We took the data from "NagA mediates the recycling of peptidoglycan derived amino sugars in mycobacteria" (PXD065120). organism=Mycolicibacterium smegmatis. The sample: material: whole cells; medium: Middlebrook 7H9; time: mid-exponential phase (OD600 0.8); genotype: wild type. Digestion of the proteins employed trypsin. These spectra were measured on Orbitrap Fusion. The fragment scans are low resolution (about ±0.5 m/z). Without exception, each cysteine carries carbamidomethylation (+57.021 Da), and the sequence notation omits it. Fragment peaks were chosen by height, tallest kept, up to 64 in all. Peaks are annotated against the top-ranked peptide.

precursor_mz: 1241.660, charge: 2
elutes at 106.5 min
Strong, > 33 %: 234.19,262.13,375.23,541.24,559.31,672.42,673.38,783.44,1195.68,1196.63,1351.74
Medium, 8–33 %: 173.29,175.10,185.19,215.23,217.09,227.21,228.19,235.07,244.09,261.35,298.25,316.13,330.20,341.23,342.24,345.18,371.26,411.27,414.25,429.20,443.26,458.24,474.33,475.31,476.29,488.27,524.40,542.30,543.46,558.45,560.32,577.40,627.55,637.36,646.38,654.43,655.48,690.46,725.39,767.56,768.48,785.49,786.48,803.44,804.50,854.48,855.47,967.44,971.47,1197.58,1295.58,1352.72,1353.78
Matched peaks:
y1: 175.10
y3: 345.18
y4: 474.33
y6: 646.38
y7: 783.44
y8: 854.48
y9: 967.44
y11: 1195.68
y13: 1351.74
b2: 262.13
b3: 375.23
b4: 476.29
b5: 577.40
b6: 690.46
b7: 803.44
y2-NH3: 215.23
b2-H2O: 244.09
b4-H2O: 458.24
b5-H2O: 559.31
b6-H2O: 672.42
b7-H2O: 785.49
a2: 234.19
y4 isotope: 475.31
b7 isotope: 804.50
y8 isotope: 855.47
y13 isotope: 1352.72
Leading candidate: NFITTLLLSQGVPMLAHGDELGR
Assignment confidence: 0.99
Molecular formula: C110H180N30O33S; Backbone bonds with an ion: 15 of 22; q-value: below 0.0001; Protein: Glycogen debranching enzyme GlgX (glgX, I7GFV2); Location: 510-532; Measured neutral mass: 2481.305 Da; Residues the ladder does not order: N1-F2, L8-Q10, G11-V12, P13-M14, G18-D19, L21-G22